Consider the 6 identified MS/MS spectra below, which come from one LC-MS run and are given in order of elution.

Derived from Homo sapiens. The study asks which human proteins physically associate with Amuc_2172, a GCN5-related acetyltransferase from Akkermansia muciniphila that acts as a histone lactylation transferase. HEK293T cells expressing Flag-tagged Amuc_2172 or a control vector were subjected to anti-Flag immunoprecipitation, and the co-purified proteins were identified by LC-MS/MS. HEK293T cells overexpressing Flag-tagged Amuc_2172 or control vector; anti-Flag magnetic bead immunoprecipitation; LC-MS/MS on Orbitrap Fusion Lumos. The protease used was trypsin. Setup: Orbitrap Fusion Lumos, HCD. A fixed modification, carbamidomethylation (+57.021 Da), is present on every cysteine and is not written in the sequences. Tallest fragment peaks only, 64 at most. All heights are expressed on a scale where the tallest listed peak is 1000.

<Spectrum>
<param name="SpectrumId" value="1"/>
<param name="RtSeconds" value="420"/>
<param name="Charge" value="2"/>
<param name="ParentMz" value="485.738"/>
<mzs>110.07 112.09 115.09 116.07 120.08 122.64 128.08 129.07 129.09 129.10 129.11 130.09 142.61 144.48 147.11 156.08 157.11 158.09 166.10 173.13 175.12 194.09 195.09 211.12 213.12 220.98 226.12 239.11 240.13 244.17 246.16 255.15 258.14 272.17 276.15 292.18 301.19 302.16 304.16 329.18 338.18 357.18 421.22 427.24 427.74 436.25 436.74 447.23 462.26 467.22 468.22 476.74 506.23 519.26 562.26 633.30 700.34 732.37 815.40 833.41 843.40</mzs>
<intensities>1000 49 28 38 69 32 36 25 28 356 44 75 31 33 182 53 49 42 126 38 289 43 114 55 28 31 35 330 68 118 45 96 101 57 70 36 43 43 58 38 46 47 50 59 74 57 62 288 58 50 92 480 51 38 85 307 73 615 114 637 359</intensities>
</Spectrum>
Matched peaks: imm H 110.07 | imm R-NH3 112.09 | imm R 129.11 | y1-H2O 157.11 | y1-NH3 158.09 | y1 175.12 | a2 211.12 | b2 239.11 | b3 338.18 | y4 447.23 | precursor-H2O++ 476.74 | b5-H2O 506.23 | y5 562.26 | y6 633.30 | y7 732.37 | y8-H2O 815.40 | y8 833.41
Peptide call: HTVADQSGR
Reliability: secure
Alternative assignments: nothing close
Calculated mass: 969.4628 Da; Bonds covered: 6 of 8; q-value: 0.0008; Species: Homo sapiens

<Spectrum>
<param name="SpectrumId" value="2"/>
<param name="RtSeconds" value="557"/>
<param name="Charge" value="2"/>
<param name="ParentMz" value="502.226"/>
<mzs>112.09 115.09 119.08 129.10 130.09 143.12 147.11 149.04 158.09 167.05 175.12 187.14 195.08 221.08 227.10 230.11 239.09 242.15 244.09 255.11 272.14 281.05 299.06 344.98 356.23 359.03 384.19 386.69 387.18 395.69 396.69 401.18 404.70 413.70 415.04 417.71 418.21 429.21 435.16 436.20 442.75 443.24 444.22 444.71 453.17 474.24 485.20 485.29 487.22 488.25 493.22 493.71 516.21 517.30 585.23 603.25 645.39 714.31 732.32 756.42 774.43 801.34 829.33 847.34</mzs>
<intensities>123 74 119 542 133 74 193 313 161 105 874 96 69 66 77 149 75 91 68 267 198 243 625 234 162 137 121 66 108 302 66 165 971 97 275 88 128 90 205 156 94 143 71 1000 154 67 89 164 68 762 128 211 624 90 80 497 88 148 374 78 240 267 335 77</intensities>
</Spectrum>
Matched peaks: imm R-NH3 112.09 | y1-NH3 158.09 | y1 175.12 | internal PE 227.10 | b2-NH3 255.11 | b2 272.14 | y3-NH3 384.19 | b3 401.18 | y7-NH3++ 436.20 | y7++ 444.71 | y4 488.25 | precursor-H2O++ 493.22 | precursor-NH3++ 493.71 | b4 516.21 | b5-H2O 585.23 | y6-H2O 714.31 | y6 732.32 | a7 801.34 | b7 829.33
Peptide call: DREDSPER
Reliability: secure
Alternative assignments: nothing close
Calculated mass: 1002.4367 Da; Bonds covered: 5 of 7; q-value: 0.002; Species: Homo sapiens

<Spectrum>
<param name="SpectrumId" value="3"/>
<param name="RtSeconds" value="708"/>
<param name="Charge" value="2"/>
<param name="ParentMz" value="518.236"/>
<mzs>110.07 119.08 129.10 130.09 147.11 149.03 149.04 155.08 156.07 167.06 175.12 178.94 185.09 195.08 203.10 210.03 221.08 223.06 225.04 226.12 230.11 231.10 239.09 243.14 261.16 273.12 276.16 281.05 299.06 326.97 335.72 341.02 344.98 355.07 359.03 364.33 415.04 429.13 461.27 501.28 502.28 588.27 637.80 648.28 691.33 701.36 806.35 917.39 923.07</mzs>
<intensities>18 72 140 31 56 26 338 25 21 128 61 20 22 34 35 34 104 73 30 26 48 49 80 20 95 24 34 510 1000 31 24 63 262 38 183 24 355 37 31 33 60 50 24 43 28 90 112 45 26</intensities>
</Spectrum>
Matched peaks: y1-H2O 129.10 | y1-NH3 130.09 | y1 147.11 | b2 230.11 | y2 261.16 | y4 461.27 | y6 691.33 | y7 806.35 | y8-NH3 917.39
Peptide call: TQDDDTVNK
Reliability: probable
Alternative assignments: nothing close
Calculated mass: 1034.4516 Da; Bonds covered: 5 of 8; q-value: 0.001; Species: Homo sapiens

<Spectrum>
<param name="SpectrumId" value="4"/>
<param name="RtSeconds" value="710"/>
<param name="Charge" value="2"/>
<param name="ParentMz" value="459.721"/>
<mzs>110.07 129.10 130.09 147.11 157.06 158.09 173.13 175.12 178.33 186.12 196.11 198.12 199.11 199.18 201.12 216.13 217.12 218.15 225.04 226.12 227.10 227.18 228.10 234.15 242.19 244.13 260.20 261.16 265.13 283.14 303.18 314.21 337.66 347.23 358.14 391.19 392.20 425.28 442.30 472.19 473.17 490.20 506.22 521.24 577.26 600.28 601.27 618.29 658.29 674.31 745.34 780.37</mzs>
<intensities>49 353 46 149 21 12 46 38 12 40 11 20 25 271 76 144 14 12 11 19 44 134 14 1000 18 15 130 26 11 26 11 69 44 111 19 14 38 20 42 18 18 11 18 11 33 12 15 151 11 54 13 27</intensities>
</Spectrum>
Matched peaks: y1-H2O 129.10 | y1-NH3 130.09 | y1 147.11 | y2-NH3 244.13 | y2 261.16 | b3-H2O 283.14 | y3 392.20 | y4 521.24 | y5-H2O 600.28 | y5-NH3 601.27 | y5 618.29 | b6 658.29
Peptide call: DGKPEMNK
Reliability: probable
Alternative assignments: nothing close
Calculated mass: 917.4277 Da; Bonds covered: 5 of 7; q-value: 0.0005; Species: Homo sapiens

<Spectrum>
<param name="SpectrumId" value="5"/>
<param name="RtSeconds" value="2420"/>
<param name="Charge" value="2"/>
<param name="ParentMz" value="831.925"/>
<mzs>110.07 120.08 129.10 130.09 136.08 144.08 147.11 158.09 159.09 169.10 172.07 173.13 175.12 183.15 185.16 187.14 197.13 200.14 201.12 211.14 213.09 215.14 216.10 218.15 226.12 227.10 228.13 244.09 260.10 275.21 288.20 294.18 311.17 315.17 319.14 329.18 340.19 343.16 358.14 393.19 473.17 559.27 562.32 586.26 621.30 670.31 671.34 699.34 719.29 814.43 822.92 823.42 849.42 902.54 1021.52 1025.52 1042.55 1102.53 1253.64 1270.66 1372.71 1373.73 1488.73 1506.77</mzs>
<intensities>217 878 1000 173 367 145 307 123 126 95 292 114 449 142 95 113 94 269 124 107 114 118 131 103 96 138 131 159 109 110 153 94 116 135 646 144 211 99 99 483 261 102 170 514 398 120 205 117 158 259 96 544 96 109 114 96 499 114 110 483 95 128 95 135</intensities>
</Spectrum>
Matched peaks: y1-NH3 158.09 | y1 175.12 | internal TVQ-H2O 311.17 | internal VQS 315.17 | internal TVQ 329.18 | y3 393.19 | y5 621.30 | y6-NH3 719.29 | b7 814.43 | precursor-H2O++ 822.92 | precursor-NH3++ 823.42 | y7 849.42 | b9-NH3 1025.52 | b9 1042.55 | b11-NH3 1253.64 | b11 1270.66 | b13 1488.73 | y13 1506.77
Peptide call: RTVQSLEIDLDSMR
Reliability: probable
Alternative assignments: nothing close
Calculated mass: 1661.8407 Da; Bonds covered: 5 of 13; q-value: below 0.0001; Species: Homo sapiens

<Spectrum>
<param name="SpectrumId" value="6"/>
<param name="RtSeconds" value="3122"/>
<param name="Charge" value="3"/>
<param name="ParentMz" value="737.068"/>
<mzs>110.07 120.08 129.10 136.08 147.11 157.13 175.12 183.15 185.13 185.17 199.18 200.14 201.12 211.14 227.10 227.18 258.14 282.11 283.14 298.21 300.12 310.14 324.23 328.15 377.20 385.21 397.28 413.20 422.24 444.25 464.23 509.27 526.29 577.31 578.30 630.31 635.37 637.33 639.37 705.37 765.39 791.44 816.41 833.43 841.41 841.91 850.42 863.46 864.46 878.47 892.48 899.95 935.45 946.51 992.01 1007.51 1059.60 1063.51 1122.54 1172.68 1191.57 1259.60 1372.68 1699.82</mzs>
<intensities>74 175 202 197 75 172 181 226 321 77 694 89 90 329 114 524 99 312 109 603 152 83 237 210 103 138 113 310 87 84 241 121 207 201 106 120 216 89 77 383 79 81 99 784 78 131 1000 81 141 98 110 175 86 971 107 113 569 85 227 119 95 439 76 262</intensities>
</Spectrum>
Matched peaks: imm H 110.07 | imm F 120.08 | y1-H2O 129.10 | y1 147.11 | a2 199.18 | b2 227.18 | y2-NH3 258.14 | b3 298.21 | internal PET-H2O 310.14 | internal PET 328.15 | internal LALV 397.28 | y3 422.24 | y4 509.27 | y10++ 630.31 | y5 637.33 | y6 765.39 | y14-H2O++ 841.41 | y14-NH3++ 841.91 | y14++ 850.42 | y7 878.47 | y15++ 899.95 | y17++ 992.01 | y8 1007.51 | y9 1122.54 | y10 1259.60 | y11 1372.68 | y14 1699.82
Peptide call: ILALVPETIHDELQQSFQK
Reliability: secure
Alternative assignments: nothing close
Calculated mass: 2208.1790 Da; Bonds covered: 14 of 18; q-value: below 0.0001; Species: Homo sapiens